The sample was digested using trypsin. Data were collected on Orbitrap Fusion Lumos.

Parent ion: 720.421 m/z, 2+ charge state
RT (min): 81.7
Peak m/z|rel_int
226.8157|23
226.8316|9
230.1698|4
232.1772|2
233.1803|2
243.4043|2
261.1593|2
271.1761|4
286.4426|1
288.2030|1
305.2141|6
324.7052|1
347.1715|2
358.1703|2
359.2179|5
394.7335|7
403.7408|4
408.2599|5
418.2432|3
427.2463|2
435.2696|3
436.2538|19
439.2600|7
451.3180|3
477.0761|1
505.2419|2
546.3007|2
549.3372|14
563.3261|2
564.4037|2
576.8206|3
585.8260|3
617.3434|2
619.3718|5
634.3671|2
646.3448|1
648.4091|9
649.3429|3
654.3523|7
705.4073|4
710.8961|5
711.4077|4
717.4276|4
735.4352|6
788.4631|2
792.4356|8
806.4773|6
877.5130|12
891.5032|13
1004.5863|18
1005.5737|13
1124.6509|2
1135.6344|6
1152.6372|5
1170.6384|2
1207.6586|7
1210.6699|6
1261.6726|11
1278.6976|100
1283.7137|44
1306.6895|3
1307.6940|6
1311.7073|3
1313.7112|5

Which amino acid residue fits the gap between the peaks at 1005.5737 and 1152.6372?
The gap is 147.0635, which matches phenylalanine (F), residue mass 147.0684.

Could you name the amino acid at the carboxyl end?
Arginine, written R.

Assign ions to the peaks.
288.2030: y2
435.2696: y3
563.3261: y4
634.3671: y5
705.4073: y6
792.4356: y7
891.5032: y8
1004.5863: y9
436.2538: b1
549.3372: b2
648.4091: b3
735.4352: b4
806.4773: b5
877.5130: b6
1005.5737: b7
1152.6372: b8
271.1761: y2-NH3
418.2432: y3-NH3
546.3007: y4-NH3
617.3434: y5-NH3
717.4276: b4-H2O
788.4631: b5-H2O
408.2599: a1
1124.6509: a8
711.4077: precursor-H2O++
347.1715: internal-AQF
358.1703: internal-SAAQ
305.2141: tag ion

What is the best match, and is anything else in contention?
[+304.2071]-MIVSAAQFIR
Assignment confidence: 99%

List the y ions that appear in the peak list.
y2, y3, y4, y5, y6, y7, y8 and y9.

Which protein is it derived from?
Probable Ca2+/H+ antiporter ChaA (chaA, Q6ML82), residues 1 to 10.

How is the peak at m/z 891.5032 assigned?
The peak at m/z 891.5032 is assigned to y8, which represents the last 8 residues (VSAAQFIR), charge 1+.